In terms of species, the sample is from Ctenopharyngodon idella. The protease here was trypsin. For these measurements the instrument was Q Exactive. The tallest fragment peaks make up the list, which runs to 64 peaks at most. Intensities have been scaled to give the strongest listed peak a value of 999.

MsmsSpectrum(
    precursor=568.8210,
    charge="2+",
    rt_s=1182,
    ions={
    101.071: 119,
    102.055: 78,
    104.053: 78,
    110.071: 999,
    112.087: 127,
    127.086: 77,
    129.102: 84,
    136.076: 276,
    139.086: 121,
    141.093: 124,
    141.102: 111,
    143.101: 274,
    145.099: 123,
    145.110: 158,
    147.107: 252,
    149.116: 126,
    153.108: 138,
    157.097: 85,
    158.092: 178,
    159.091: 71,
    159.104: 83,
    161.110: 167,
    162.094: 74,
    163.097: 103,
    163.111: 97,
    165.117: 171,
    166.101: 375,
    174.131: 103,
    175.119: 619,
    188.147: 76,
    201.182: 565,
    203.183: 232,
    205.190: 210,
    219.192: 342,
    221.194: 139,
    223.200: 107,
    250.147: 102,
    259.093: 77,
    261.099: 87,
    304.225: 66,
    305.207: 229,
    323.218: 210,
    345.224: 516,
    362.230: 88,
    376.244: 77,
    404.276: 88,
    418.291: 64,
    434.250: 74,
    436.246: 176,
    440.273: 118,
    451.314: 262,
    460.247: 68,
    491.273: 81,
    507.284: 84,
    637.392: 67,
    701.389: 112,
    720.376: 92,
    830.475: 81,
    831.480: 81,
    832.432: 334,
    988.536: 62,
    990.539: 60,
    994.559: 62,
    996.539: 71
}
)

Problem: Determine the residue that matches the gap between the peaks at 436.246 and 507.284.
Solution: Difference 71.038, in line with alanine (A) (residue mass 71.037).

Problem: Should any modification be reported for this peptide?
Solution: Yes. On the peptide: an iTRAQ 8-plex tag on the N-terminus and deamidation on N5.

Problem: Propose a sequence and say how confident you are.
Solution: [iTRAQ8plex]-MALGN[Deamidated]GLR (0.98)

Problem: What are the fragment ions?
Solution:
m/z 104.05: Imm-M
m/z 112.09: Imm-R-NH3
m/z 158.09: y1-NH3
m/z 175.12: y1
m/z 305.21: whole tag
m/z 345.22: y3
m/z 436.25: b1
m/z 460.25: y4
m/z 507.28: b2
m/z 701.39: y7
m/z 832.43: b6-NH3

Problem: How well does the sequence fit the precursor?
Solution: Compared with the calculated m/z (568.8236), the error amounts to -4.6 ppm.

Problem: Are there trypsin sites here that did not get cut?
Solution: Zero.

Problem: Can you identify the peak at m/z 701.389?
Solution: The signal at m/z 701.389 corresponds to y7, namely the last 7 residues (ALGNGLR), charge 1+.

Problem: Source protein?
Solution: Very long-chain fatty acid transport protein (FATP4, A0A6N0C0H8), residues 385 to 392.